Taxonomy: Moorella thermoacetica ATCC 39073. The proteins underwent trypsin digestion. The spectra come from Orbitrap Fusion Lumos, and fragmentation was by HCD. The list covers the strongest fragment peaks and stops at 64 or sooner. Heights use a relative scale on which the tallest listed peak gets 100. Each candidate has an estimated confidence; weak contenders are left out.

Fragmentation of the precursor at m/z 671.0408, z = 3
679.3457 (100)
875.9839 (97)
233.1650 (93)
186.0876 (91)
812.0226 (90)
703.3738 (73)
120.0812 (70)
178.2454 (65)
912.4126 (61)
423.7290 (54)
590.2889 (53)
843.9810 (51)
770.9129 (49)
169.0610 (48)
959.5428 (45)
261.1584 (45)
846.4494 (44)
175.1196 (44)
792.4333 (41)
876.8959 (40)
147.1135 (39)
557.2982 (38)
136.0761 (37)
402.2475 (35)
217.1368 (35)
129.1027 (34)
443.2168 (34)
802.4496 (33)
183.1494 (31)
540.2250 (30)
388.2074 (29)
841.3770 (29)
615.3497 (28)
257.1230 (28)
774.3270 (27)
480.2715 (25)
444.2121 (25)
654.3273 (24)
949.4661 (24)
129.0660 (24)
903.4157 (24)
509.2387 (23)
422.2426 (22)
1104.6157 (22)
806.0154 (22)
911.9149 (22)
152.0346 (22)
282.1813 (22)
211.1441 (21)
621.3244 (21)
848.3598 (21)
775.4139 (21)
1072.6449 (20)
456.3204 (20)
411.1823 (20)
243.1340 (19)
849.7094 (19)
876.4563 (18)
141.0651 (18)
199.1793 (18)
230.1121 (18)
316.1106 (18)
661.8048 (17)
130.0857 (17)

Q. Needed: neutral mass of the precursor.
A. The value is 2010.101 Da, the product of (m/z − 1.00728) and 3.

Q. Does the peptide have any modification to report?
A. Yes. The peptide carries the following: oxidation on M17.

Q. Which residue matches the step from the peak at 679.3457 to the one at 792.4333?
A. The spacing comes out at 113.0876. That corresponds to leucine or isoleucine (L/I), residue mass 113.0841.

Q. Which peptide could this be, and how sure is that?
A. LFPLAVEHGAALIGLTM(ox)NK (99%)

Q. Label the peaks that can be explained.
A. 147.1135 y1; 509.2387 y4; 679.3457 y6; 792.4333 y7; 1104.6157 y11; 770.9129 y15²⁺; 261.1584 b2; 875.9839 b17²⁺; 129.1027 y1-H2O; 130.0857 y1-NH3; 615.3497 y6-CH4SO; 775.4139 y7-NH3; 388.2074 y7-NH3²⁺; 480.2715 y9-NH3²⁺; 233.1650 a2; 282.1813 internal PLA; 120.0812 F immonium

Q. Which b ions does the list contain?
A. b2 and b17.